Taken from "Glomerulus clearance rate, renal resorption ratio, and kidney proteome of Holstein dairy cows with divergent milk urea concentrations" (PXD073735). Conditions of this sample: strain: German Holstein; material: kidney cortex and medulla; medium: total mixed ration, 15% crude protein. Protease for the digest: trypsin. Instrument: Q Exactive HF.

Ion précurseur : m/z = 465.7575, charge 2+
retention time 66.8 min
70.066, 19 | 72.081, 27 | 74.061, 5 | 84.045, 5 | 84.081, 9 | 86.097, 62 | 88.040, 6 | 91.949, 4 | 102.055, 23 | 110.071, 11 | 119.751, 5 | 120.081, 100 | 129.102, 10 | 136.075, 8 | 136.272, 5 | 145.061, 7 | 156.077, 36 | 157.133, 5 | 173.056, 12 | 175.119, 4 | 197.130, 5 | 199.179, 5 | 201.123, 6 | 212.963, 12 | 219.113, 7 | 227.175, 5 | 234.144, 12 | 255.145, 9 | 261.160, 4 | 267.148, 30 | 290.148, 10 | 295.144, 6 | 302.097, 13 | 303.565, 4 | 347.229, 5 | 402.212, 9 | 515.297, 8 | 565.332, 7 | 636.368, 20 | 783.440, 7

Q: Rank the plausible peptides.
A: FFAFALSK
Estimated probability: 99%

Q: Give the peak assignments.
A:
84.081: immonium K-NH3
86.097: immonium L/I
120.081: immonium F
129.102: y(1)-H2O
201.123: y(4)-NH3^2
219.113: FA internal
234.144: y(2)
267.148: a(2)
290.148: AFA internal
295.144: b(2)
347.229: y(3)
565.332: y(5)
636.368: y(6)
783.440: y(7)